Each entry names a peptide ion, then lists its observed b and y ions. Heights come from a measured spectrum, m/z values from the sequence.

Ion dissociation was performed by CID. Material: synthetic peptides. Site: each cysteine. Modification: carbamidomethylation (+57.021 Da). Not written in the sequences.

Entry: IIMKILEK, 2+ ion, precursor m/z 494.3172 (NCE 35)
	147.1128=0.030 (y1)
	227.1754=0.180 (b2)
	276.1554=0.040 (y2)
	358.2159=0.020 (b3)
	381.2331=0.150 (y6²⁺)
	389.2395=0.050 (y3)
	437.7751=0.230 (y7²⁺)
	486.3109=0.240 (b4)
	502.3235=0.070 (y4)
	599.3949=0.040 (b5)
	630.4185=0.160 (y5)
	712.4790=0.050 (b6)
	761.4590=1.000 (y6)
	841.5215=0.110 (b7)
	874.5430=0.170 (y7)

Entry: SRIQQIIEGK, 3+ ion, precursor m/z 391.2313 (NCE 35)
	204.1343=0.070 (y2)
	223.6341=0.060 (y4²⁺)
	243.1452=0.090 (b4²⁺)
	244.1404=0.070 (b2)
	280.1761=0.070 (y5²⁺)
	307.1745=0.400 (b5²⁺)
	333.1768=0.150 (y3)
	344.2054=0.040 (y6²⁺)
	357.2245=0.040 (b3)
	363.7165=0.860 (b6²⁺)
	408.2347=0.020 (y7²⁺)
	420.2585=0.090 (b7²⁺)
	446.2609=1.000 (y4)
	464.7767=0.060 (y8²⁺)
	484.7798=0.030 (b8²⁺)
	485.2831=0.140 (b4)
	513.2905=0.020 (b9²⁺)
	559.3450=0.270 (y5)
	613.3416=0.190 (b5)
	687.4036=0.060 (y6)
	726.4257=0.040 (b6)

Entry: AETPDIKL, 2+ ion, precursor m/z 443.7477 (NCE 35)
	132.1019=0.030 (y1)
	201.0870=0.480 (b2)
	244.6576=0.030 (y4²⁺)
	260.1969=0.150 (y2)
	293.1840=0.030 (y5²⁺)
	302.1347=0.450 (b3)
	343.7078=0.290 (y6²⁺)
	373.2809=0.240 (y3)
	378.2003=0.070 (b7²⁺)
	399.1874=0.070 (b4)
	408.2291=0.120 (y7²⁺)
	488.3079=0.020 (y4)
	514.2144=0.080 (b5)
	585.3607=0.720 (y5)
	627.2985=0.160 (b6)
	686.4083=1.000 (y6)
	755.3934=0.110 (b7)

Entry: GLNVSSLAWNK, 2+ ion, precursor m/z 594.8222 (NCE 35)
	261.1557=0.150 (y2)
	285.1557=0.160 (b3)
	316.1818=0.020 (y5²⁺)
	359.6978=0.020 (y6²⁺)
	384.2242=0.270 (b4)
	447.2350=0.500 (y3)
	452.7480=0.040 (y8²⁺)
	471.2562=0.190 (b5)
	509.7694=0.270 (y9²⁺)
	518.2722=0.420 (y4)
	558.2882=0.200 (b6)
	566.3115=0.300 (y10²⁺)
	631.3562=0.210 (y5)
	671.3723=0.190 (b7)
	718.3882=0.340 (y6)
	742.4094=0.300 (b8)
	805.4203=1.000 (y7)
	904.4887=0.230 (y8)
	928.4887=0.230 (b9)
	1018.5316=0.140 (y9)
	1042.5316=0.140 (b10)

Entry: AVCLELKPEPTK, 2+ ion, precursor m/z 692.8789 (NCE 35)
	248.1605=0.020 (y2)
	331.1435=0.170 (b3)
	345.2133=0.290 (y3)
	444.2275=0.050 (b4)
	456.2546=0.040 (b8²⁺)
	474.2558=0.060 (y4)
	527.8108=0.060 (y9²⁺)
	571.3086=0.550 (y5)
	573.2701=0.160 (b5)
	607.8261=1.000 (y10²⁺)
	657.3603=0.080 (y11²⁺)
	686.3542=0.010 (b6)
	699.4036=0.130 (y6)
	812.4876=0.400 (y7)
	814.4492=0.040 (b7)
	911.5019=0.010 (b8)
	941.5302=0.380 (y8)
	1040.5444=0.250 (b9)
	1054.6143=0.240 (y9)
	1214.6449=0.110 (y10)
	1238.6449=0.050 (b11)

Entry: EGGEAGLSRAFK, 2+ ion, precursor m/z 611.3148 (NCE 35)
	187.0713=0.143 (b2)
	244.0928=0.057 (b3)
	294.1812=0.114 (y2)
	365.2183=0.114 (y3)
	373.1354=0.057 (b4)
	425.2507=0.314 (y8²⁺)
	444.1725=0.057 (b5)
	464.7278=0.029 (b10²⁺)
	489.7720=0.086 (y9²⁺)
	501.1940=0.029 (b6)
	518.2827=0.286 (y10²⁺)
	521.3195=0.114 (y4)
	538.2620=0.057 (b11²⁺)
	546.7935=1.000 (y11²⁺)
	721.4355=0.200 (y6)
	778.4570=0.743 (y7)
	849.4941=0.543 (y8)
	857.4112=0.114 (b9)
	928.4483=0.200 (b10)
	1075.5167=0.457 (b11)

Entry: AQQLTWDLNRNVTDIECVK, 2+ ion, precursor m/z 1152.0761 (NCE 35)
	328.1616=0.010 (b3)
	406.2119=0.140 (y3)
	441.2456=0.050 (b4)
	535.2545=0.150 (y4)
	542.2933=0.050 (b5)
	613.8174=0.020 (b10²⁺)
	617.3165=0.010 (y10²⁺)
	648.3385=0.570 (y5)
	670.8389=0.030 (b11²⁺)
	720.3731=0.050 (b12²⁺)
	728.3726=0.040 (b6)
	730.8799=0.040 (y12²⁺)
	763.3655=0.140 (y6)
	770.8970=0.030 (b13²⁺)
	828.4105=0.100 (b14²⁺)
	843.3995=0.070 (b7)
	864.4131=0.240 (y7)
	881.4330=0.090 (y14²⁺)
	884.9525=0.040 (b15²⁺)
	931.9569=0.110 (y15²⁺)
	949.4738=0.050 (b16²⁺)
	956.4836=0.030 (b8)
	963.4816=0.060 (y8)
	988.4990=0.100 (y16²⁺)
	1029.4891=0.040 (b17²⁺)
	1052.5282=0.130 (y17²⁺)
	1070.5265=0.120 (b9)
	1077.5245=0.110 (y9)
	1079.0233=0.160 (b18²⁺)
	1116.5575=0.110 (y18²⁺)
	1226.6277=0.150 (b10)
	1233.6256=0.090 (y10)
	1340.6705=0.110 (b11)
	1347.6686=0.110 (y11)
	1439.7390=0.380 (b12)
	1460.7526=0.500 (y12)
	1540.7866=0.190 (b13)
	1575.7795=0.130 (y13)
	1655.8136=1.000 (b14)
	1761.8589=0.100 (y14)
	1768.8977=0.300 (b15)
	1862.9065=0.070 (y15)
	1897.9403=0.280 (b16)
	1975.9906=0.030 (y16)

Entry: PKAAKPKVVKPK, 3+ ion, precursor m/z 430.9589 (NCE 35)
	147.1128=0.054 (y1)
	226.1550=0.270 (b2)
	244.1656=0.081 (y2)
	285.7023=0.162 (y5²⁺)
	297.1921=0.081 (b3)
	361.2396=0.216 (b7²⁺)
	368.2292=0.081 (b4)
	372.2605=0.027 (y3)
	398.2762=0.378 (y7²⁺)
	410.7738=0.459 (b8²⁺)
	460.3080=0.081 (b9²⁺)
	462.3237=0.054 (y8²⁺)
	471.3289=0.135 (y4)
	496.3242=0.135 (b5)
	497.8422=0.162 (y9²⁺)
	524.3555=0.487 (b10²⁺)
	533.3608=1.000 (y10²⁺)
	570.3973=0.270 (y5)
	572.8819=0.378 (b11²⁺)
	593.3770=0.054 (b6)
	597.4083=0.351 (y11²⁺)
	795.5451=0.027 (y7)
	919.6088=0.054 (b9)